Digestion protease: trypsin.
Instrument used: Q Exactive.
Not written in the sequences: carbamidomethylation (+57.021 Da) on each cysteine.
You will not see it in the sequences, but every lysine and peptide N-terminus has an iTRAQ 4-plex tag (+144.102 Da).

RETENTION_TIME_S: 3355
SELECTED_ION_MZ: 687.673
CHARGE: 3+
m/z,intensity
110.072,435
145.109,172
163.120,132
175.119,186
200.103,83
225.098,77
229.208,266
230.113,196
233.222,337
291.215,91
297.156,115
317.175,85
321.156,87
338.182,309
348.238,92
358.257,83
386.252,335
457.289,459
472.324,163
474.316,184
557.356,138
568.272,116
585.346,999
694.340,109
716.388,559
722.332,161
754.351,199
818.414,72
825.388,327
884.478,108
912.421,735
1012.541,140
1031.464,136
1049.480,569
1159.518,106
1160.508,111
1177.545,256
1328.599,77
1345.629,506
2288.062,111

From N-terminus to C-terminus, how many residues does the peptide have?
The peptide is 17 residues long.

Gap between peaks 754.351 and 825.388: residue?
Gap 71.037: alanine (A), residue mass 71.037.

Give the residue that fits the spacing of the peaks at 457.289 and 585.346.
Measured gap 128.057 versus residue mass 128.059: a match to glutamine (Q).

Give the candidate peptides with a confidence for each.
LGAAQMPAQHSAWTEYR, confident

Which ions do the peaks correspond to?
mz,ion
110.072,H immonium
145.109,cleaved tag
175.119,y1
200.103,AQ internal
225.098,HS internal
297.156,PAQ internal
321.156,y2-NH3
338.182,y2
358.257,a3
386.252,b3
457.289,b4
557.356,a5
568.272,y4
585.346,b5
716.388,b6
754.351,y5
825.388,y6
884.478,b8
912.421,y7
1012.541,b9
1031.464,y8-H2O
1049.480,y8
1159.518,y9-H2O
1160.508,y9-NH3
1177.545,y9
1328.599,y11-NH3
1345.629,y11